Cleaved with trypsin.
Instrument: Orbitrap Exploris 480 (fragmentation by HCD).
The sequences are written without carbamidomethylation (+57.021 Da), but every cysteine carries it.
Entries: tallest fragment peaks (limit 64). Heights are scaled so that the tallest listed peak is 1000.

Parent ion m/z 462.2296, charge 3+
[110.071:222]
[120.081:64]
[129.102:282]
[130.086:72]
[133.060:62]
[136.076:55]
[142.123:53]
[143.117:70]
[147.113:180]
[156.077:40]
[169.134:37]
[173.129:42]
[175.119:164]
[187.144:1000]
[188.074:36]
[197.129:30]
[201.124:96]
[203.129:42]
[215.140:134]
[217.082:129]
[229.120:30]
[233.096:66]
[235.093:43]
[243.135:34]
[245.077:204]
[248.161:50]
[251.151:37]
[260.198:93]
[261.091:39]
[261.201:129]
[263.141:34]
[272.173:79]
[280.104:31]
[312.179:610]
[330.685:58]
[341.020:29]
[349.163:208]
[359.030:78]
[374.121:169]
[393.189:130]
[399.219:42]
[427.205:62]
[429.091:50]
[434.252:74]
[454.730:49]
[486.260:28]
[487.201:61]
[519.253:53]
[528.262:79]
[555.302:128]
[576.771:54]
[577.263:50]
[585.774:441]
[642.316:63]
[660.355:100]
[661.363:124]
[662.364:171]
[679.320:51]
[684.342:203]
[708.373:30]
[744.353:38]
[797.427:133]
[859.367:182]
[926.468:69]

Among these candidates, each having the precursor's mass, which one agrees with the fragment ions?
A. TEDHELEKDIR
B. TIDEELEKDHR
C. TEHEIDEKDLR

(B)
b and y ions matched: 4 for A, 12 for B and 4 for C.

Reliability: 99%
Explained peaks:
imm(H)	110.071
y1	175.119
a2	187.144
b2-H2O	197.129
ID-CO internal	201.124
b2	215.140
DE-CO internal	217.082
ID internal	229.120
EL internal	243.135
DE internal	245.077
y2	312.179
DEE internal	374.121
y6++	399.219
y3	427.205
y7-H2O++	454.730
LEKD internal	486.260
IDEE internal	487.201
y8-H2O++	519.253
y8++	528.262
y4	555.302
y9-H2O++	576.771
y9-NH3++	577.263
y9++	585.774
y10++	642.316
y5	684.342
y6	797.427
y7	926.468